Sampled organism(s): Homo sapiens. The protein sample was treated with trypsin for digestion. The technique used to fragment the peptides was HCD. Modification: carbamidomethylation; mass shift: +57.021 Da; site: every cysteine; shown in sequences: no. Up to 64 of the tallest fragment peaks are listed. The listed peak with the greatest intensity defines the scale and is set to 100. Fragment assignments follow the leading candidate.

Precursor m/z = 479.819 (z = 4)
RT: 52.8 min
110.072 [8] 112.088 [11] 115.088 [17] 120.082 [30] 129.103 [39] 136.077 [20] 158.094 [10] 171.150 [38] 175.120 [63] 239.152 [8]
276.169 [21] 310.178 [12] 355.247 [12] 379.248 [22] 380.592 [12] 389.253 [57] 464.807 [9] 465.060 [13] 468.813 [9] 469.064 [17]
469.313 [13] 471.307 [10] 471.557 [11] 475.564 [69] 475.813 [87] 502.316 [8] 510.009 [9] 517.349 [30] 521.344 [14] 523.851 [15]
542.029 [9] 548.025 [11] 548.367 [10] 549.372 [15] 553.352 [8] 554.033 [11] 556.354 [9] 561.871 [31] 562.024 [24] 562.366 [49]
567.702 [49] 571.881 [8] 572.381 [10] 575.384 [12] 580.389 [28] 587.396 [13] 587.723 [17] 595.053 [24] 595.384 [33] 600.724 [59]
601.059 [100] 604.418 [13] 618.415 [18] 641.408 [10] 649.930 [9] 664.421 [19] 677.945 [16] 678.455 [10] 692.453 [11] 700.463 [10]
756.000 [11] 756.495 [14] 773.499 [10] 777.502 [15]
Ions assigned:
ion	m/z
y1 +R	175.120
y2 +T	276.169
y3 +L	389.253
y4 +K	517.349
y5 +F	664.421
y6 +I	777.502
y8^2 +LR	523.851
y9^2 +I	580.389
y12^3 +FVR	521.344
b3 +VVR	355.247
b4 +F	502.316
b6^2 +VR	379.248
b9^3 +ILR	380.592
b11^2 +IF	700.463
b12^3 +K	510.009
y1-NH3	158.094
y9-NH3^2	571.881
y10-NH3^2	649.930
b9-NH3^2	561.871
b10-NH3^2	618.415
b12-NH3^2	756.000
a2	171.150
parent-NH3^4	475.564
imm(R-NH3)	112.088
imm(F)	120.082
parent-NH3^4 iso1	475.813
y9-NH3^2 iso1	572.381
Top hit: VVRFVRILRIFKLTR, 99%
Modifications: none | Chemical formula: C91H158N28O17 | Observed mass: 1915.247 Da